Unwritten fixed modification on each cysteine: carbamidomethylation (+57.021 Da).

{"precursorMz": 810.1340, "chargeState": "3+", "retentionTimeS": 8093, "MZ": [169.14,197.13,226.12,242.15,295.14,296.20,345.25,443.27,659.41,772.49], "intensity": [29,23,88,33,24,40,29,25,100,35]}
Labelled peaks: 345.25 [y3 +VVK], 659.41 [y7], 772.49 [y8 +L], 242.15 [b3 +GAL], 169.14 [internal PV-CO], 197.13 [internal PV], 226.12 [internal PQ], 296.20 [internal PVV], 443.27 [internal PVVF]
Shortlist:
* GALFDTPVVFLPQSAILGTGVVVK	60%

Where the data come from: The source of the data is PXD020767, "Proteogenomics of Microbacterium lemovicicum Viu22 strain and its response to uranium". In terms of species, the sample is from Microbacterium sp. LEw-1055. Experimental condition: strain: Viu22. Proteolysis was carried out with trypsin. Data were collected on Q Exactive HF.